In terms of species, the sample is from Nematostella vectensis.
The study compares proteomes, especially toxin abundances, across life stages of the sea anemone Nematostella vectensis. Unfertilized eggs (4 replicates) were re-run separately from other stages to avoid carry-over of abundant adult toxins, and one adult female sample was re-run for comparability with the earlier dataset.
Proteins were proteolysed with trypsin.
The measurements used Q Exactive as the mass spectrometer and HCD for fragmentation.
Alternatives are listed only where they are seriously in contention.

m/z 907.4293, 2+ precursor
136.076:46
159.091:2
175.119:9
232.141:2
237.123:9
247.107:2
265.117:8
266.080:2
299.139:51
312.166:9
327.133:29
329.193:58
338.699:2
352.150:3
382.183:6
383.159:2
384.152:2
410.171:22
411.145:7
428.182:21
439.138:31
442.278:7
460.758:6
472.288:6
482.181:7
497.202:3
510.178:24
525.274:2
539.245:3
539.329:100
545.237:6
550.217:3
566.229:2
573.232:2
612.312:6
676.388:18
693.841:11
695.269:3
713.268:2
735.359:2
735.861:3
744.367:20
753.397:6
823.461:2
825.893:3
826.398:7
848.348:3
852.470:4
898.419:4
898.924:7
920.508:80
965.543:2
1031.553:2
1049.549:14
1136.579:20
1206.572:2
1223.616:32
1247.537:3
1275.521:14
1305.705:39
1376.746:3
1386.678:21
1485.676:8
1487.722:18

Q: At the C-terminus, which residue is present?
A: R (arginine).

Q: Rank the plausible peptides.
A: YYTYSSEPFHPLPGR
Estimated probability: 0.99

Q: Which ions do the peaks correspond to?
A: y5 539.329 | y8 920.508 | y3 329.193 | a2 299.139 | imm(Y) 136.076 | y11 1223.616 | b2 327.133 | b3-H2O 410.171 | b3 428.182 | y12 1386.678 | y13++ 744.367 | y10 1136.579 | y13 1487.722 | y6 676.388 | b10 1275.521 | y9 1049.549 | y12++ 693.841 | y1 175.119 | YT-CO internal 237.123 | y3-NH3 312.166 | YT internal 265.117 | b12 1485.676 | precursor-NH3++ 898.924 | y4 442.278 | y8++ 460.758 | y11++ 612.312 | precursor-H2O++ 898.419 | a10 1247.537 | y13-NH3++ 735.861 | y14++ 825.893 | TYS internal 352.150 | YT-H2O internal 247.107 | y7 823.461 | y13-H2O++ 735.359 | y9++ 525.274 | b4-H2O 573.232 | y2 232.141

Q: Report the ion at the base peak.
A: Ion y5 is the peak at m/z 539.329: the last 5 residues (PLPGR), charge 1+.